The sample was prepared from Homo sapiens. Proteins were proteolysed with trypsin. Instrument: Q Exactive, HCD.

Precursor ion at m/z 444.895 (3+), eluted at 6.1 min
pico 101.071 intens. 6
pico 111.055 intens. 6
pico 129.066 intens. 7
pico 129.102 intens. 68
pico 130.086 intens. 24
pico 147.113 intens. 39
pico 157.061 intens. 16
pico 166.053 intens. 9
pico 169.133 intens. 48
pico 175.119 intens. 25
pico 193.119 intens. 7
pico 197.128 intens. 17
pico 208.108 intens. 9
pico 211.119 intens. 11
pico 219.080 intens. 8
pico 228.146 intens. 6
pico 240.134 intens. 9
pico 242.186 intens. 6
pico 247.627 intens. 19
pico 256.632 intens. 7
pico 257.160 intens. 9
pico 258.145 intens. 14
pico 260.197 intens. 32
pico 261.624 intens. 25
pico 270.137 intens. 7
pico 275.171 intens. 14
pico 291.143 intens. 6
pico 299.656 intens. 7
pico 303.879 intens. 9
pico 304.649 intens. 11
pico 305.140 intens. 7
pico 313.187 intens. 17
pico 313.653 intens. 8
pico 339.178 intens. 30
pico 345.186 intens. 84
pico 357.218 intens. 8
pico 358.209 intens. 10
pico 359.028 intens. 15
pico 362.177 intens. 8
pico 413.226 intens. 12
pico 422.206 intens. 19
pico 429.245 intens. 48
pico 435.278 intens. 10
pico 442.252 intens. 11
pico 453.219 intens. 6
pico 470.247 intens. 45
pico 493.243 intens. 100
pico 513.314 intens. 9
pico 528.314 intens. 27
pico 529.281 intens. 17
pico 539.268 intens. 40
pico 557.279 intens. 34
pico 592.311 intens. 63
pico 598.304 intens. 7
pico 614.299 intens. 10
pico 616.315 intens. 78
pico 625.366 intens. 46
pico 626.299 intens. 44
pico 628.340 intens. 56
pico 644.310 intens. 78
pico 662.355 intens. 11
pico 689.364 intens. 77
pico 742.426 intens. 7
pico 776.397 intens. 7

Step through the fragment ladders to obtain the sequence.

The neutral mass calculated from the precursor m/z 444.895 and charge 3+ is 1331.663 Da.

The y-ion series, read from the C-terminus, with a start of 19.018 (water plus a proton):
y1 147.113: +128.095 = K
y2 275.171: +128.058 = Q
y3 422.206: +147.035 = M(+15.99)
y4 493.243: +71.037 = A
y5 592.311: +99.068 = V
y6 689.364: +97.053 = P
y7 776.397: +87.033 = S
Difference between MH+ and the last y ion: 556.27 = an open gap

b ions in order from the N-terminus, measured from a proton (1.007):
b2 228.146: +227.139 = possibly A + R, or L/I + N, or Q + V
b4 413.226: +185.080 = possibly A + N, or G + Q
b5 470.247: +57.021 = G
b6 557.279: +87.032 = S
b7 644.310: +87.031 = S

So far the sequence reads <gap 227.139><gap 185.080>GSSPVAM(ox)QK, with masses in place of the unread parts.

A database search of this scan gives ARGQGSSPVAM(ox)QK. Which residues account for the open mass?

The gap of 227.139 is AR, calculated 227.138.
The gap of 185.080 is GQ, calculated 185.080.
Its calculated mass is 1331.662 Da, and the precursor gives 1331.663.

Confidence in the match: 0.99
Fragment matches: Imm-Q at 101.071 | y1-H2O at 129.102 | y1-NH3 at 130.086 | y1 at 147.113 | internal PV-CO at 169.133 | internal PV at 197.128 | b2-NH3 at 211.119 | internal AM(ox) at 219.080 | b2 at 228.146 | y2-H2O at 257.160 | y2-NH3 at 258.145 | b6-H2O 2+ at 270.137 | y2 at 275.171 | y6-CH4SO 2+ at 313.187 | b7-H2O 2+ at 313.653 | y6 2+ at 345.186 | y3-CH4SO at 358.209 | b8-H2O 2+ at 362.177 | b4 at 413.226 | y3 at 422.206 | y4-CH4SO at 429.245 | a5 at 442.252 | b5-NH3 at 453.219 | b5 at 470.247 | y4 at 493.243 | y5-CH4SO at 528.314 | a6 at 529.281 | b6-H2O at 539.268 | b6 at 557.279 | y5 at 592.311 | a7 at 616.315 | y6-CH4SO at 625.366 | b7-H2O at 626.299 | b7 at 644.310 | y6 at 689.364 | y7 at 776.397